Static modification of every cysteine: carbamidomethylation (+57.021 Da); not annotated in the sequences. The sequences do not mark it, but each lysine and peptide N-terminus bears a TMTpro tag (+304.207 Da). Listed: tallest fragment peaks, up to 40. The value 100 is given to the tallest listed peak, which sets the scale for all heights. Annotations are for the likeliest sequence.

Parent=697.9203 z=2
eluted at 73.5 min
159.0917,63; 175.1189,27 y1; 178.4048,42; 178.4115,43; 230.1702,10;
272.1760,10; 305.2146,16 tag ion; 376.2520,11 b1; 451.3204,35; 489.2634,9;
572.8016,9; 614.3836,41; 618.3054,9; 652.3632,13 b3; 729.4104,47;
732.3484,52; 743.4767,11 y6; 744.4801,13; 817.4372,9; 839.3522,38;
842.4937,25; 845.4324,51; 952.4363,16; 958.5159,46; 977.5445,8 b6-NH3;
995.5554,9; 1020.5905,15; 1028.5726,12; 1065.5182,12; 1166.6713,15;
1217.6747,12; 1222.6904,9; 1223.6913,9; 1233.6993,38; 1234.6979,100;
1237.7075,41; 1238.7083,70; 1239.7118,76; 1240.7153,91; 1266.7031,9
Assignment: AFELQTILR - less likely
Precursor neutral mass: 1393.826 Da

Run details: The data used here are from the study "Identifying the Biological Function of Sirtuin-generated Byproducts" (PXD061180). The analysed material came from Homo sapiens. Sample conditions: strain: HCT116; material: cell lysate; extract: soluble fraction after 48-58 °C heat gradient; multiplexed treatments: water control, O-acetyl-ADP-ribose, ADP-ribose, nicotinamide, NAD, AMP (1 mM each). The sample was digested using trypsin. Mass spectrometer: Orbitrap Fusion Lumos. Fragmentation method: HCD.